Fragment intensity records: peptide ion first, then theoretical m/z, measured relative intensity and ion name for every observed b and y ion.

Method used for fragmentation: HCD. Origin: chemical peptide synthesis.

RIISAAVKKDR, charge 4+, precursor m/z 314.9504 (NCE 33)
175.119 65 = y1
270.192 100 = b2
273.672 18 = y4++
290.146 19 = y2
323.206 15 = y5++
358.724 20 = y6++
383.277 30 = b3
394.243 17 = y7++
418.241 69 = y3
437.759 12 = y8++
470.309 8 = b4
541.346 2 = b5
546.336 98 = y4
645.404 33 = y5
716.441 26 = y6

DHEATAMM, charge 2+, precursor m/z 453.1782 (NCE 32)
150.058 100 = y1
253.093 49 = b2
281.099 14 = y2
382.136 48 = b3
453.173 27 = b4
554.221 24 = b5
625.258 42 = b6
756.298 5 = b7

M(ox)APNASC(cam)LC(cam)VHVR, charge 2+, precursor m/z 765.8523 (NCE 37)
175.119 50 = y1
219.080 46 = b2
274.187 18 = y2
411.246 47 = y3
656.816 39 = y11++
670.345 52 = y5
783.429 41 = y6
943.460 79 = y7
1030.492 100 = y8
1101.529 84 = y9
1215.572 44 = y10
1312.625 98 = y11

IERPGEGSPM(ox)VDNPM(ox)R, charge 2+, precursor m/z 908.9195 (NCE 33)
175.119 51 = y1
243.134 16 = b2
399.235 83 = b3
533.250 100 = y4
682.352 34 = b6
787.856 12 = y14++
826.405 29 = b8
1284.589 75 = b12

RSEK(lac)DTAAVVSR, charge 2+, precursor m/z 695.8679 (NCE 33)
175.119 100 = y1
262.151 13 = y2
373.183 24 = b3
395.190 11 = b6++
466.228 11 = b8++
688.326 91 = b5
703.410 83 = y7
818.437 16 = y8
860.411 29 = b7
931.448 47 = b8
1018.553 18 = y9
1030.516 56 = b9
1129.585 21 = b10
1216.617 36 = b11
1234.627 64 = y11